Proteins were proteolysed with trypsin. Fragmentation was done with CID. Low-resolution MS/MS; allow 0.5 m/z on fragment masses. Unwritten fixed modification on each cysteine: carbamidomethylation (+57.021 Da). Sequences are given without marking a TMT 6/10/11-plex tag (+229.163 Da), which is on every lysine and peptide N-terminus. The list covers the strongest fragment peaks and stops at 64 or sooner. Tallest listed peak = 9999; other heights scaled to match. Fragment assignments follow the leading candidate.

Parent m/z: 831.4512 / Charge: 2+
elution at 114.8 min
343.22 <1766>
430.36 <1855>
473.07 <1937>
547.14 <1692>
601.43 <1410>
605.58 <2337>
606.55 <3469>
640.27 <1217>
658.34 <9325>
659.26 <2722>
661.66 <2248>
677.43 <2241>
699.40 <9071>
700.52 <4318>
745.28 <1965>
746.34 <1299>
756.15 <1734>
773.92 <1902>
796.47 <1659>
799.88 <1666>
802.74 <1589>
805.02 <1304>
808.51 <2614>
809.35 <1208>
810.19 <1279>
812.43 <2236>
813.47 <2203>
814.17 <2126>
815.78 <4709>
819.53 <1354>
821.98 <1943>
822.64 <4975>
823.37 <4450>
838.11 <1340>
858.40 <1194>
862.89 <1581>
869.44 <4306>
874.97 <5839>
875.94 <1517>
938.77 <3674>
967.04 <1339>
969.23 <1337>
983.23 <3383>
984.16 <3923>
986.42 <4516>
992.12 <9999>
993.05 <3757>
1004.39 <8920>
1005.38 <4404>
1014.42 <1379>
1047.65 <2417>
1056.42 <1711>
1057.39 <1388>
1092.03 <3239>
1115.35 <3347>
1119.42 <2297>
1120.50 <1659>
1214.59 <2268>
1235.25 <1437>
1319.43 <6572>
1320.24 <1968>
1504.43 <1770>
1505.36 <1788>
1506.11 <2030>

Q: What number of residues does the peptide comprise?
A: Its length is 13 residues.

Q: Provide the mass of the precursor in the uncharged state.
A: Result 1660.888 Da; calc: (m/z − 1.00728) × 2.

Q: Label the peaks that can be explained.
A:
y5+: 547.14
y9+: 1004.39
y10+ +D: 1119.42
y12+ +SI: 1319.43
b1+ +I: 343.22
b4+ +SID: 658.34
b5+ +S: 745.28
b6+ +I: 858.40
b7+ +Q: 986.42
b9+ +EV: 1214.59
b4-H2O+: 640.27
precursor-H2O++: 822.64
precursor-NH3++: 823.37
b4+ isotope: 659.26
y9+ isotope: 1005.38
y10+ isotope: 1120.50
y12+ isotope: 1320.24

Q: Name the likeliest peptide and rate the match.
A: ISIDSIQEVSEGR
P(correct): 99%

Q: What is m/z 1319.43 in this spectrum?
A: Peak m/z 1319.43 -> y12+: the last 12 residues (SIDSIQEVSEGR), charge 1+.

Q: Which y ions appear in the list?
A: y5, y9, y10 and y12.

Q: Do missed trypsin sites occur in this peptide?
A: None.

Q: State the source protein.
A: 1-phosphatidylinositol 4,5-bisphosphate phosphodiesterase eta-2 (PLCH2, O75038, Homo sapiens), residues 91 to 103; it is shared, with other genes numbering 1.